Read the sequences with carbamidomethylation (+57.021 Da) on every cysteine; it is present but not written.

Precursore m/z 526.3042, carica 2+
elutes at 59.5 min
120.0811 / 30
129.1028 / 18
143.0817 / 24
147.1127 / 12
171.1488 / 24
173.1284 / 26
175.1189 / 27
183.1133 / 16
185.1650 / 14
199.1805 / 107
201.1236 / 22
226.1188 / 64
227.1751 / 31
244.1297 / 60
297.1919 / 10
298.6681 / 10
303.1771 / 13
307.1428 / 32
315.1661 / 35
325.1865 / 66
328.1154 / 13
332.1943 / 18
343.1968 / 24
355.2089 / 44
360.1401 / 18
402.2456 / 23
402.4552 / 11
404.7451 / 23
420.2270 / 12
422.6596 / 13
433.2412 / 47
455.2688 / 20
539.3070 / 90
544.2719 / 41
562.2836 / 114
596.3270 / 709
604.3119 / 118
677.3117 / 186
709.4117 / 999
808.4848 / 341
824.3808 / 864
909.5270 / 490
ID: (carb)-VTVLGHVQR
Confidence: 80%
Fragment matches: y1 (175.1189), y2 (303.1771), y3 (402.2456), y4 (539.3070), y5 (596.3270), y5(2+) (298.6681), y6 (709.4117), y6(2+) (355.2089), y7 (808.4848), y7(2+) (404.7451), y8 (909.5270), y8(2+) (455.2688), b1 (143.0817), b2 (244.1297), b3 (343.1968), b2-18 (226.1188), b3-18 (325.1865), int(TV-28) (173.1284), int(TV-18) (183.1133), int(TV) (201.1236)

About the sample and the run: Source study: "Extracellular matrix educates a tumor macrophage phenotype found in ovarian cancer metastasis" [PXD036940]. The sample was obtained from Homo sapiens. The sample: clinical group: ovarian cancer metastasis; extract: ECM enrichment, urea solubilization, trypsin digest. The digest was prepared with trypsin. Measurements were performed with Q Exactive as the instrument.